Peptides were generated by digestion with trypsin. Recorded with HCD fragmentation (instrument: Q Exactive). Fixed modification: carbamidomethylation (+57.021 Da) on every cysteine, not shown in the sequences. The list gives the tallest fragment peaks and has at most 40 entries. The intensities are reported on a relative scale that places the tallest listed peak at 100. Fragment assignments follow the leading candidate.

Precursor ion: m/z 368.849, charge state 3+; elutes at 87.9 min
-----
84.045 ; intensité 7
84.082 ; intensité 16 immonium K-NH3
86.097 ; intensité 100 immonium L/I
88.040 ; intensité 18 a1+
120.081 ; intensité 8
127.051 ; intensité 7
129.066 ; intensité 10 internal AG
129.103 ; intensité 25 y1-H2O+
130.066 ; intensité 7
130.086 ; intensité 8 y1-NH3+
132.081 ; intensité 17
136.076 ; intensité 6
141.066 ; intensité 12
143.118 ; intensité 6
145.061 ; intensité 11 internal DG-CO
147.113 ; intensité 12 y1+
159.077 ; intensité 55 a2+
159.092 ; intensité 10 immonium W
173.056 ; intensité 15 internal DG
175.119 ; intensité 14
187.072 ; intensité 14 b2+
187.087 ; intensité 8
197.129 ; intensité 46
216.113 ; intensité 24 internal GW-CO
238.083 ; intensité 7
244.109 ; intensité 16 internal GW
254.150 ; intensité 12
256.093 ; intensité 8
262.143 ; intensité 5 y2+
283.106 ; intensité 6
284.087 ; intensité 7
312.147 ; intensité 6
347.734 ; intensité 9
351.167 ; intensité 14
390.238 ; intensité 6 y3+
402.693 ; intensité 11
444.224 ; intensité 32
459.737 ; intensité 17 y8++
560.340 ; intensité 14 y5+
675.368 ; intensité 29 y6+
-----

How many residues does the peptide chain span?
10 residues in total.

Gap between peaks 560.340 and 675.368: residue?
The step is 115.028; aspartate (D) has residue mass 115.027 and matches it.

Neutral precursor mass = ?
The value is 1103.525 Da, the product of (m/z − 1.00728) and 3.

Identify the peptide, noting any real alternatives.
DAGWDGLKDK, very strong

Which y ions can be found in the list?
y1, y2, y3, y5, y6 and y8.